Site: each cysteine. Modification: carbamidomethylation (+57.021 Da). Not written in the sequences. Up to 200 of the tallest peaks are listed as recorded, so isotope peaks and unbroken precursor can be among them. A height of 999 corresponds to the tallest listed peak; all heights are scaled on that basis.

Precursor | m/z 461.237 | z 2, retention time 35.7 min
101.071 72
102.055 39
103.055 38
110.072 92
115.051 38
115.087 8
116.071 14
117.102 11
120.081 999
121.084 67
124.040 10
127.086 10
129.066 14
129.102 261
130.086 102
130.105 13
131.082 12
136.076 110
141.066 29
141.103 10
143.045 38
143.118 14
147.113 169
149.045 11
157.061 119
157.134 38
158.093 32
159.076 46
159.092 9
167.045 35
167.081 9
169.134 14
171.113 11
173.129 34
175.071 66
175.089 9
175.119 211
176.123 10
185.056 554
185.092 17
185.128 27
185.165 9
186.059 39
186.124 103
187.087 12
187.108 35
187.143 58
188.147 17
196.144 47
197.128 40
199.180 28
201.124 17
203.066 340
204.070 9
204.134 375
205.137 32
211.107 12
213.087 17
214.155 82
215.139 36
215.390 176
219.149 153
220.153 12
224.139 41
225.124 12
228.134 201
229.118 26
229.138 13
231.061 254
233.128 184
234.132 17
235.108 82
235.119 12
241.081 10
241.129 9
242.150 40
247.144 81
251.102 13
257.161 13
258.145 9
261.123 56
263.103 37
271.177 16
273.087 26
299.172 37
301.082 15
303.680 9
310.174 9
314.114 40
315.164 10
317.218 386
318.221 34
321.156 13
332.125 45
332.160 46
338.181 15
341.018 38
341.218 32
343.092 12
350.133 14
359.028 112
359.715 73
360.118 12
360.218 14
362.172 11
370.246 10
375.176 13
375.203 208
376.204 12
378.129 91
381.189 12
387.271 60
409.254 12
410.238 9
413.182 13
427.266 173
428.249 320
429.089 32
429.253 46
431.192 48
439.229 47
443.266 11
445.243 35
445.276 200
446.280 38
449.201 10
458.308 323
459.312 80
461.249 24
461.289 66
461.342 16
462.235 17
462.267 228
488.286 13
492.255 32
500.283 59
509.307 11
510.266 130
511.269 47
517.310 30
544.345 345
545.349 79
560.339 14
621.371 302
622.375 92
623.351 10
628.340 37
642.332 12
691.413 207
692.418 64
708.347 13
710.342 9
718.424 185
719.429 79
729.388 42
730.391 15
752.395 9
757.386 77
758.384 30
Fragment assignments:
ion	m/z
y_1+	147.113
y_2+	204.134
y_3+	317.218
y_4+	445.276
y_5+	544.345
y_6+	691.413
b_2+	231.061
b_3+	378.129
y_1-H2O+	129.102
y_1-NH3+	130.086
y_2-H2O+	186.124
y_2-NH3+	187.108
y_4-H2O+	427.266
y_4-NH3+	428.249
b_3-H2O+	360.118
a_2+	203.066
a_3+	350.133
internal-QIG	299.172
internal-VQI	341.218
internal-DFV	362.172
internal-FVQ	375.203
internal-FVQI	488.286
imm. Q	101.071
imm. F	120.081
imm. F isotope	121.084
y_1-H2O+ isotope	130.105
a_2+ isotope	204.070
y_2+ isotope	205.137
y_3+ isotope	318.221
internal-FVQ isotope	376.204
y_4-NH3+ isotope	429.253
y_4+ isotope	446.280
y_5+ isotope	545.349
y_6+ isotope	692.418
Proposed sequence: DDFVQIGK (very high, 99%)
Modified residues: none | Matched intensity: 46% | Bonds covered: 6 of 7 | Protein match: Nuclear pore membrane glycoprotein 210 (NUP210, Q8TEM1) | Observed mass: 920.459 Da

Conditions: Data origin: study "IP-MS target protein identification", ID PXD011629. Recorded for this sample: material: SDS-PAGE gel band of immunoprecipitate; treatment: immunoprecipitation with monoclonal antibody; extract: antibody pull-down, in-gel digest. Proteolysis was carried out with trypsin. Fragmentation type: HCD.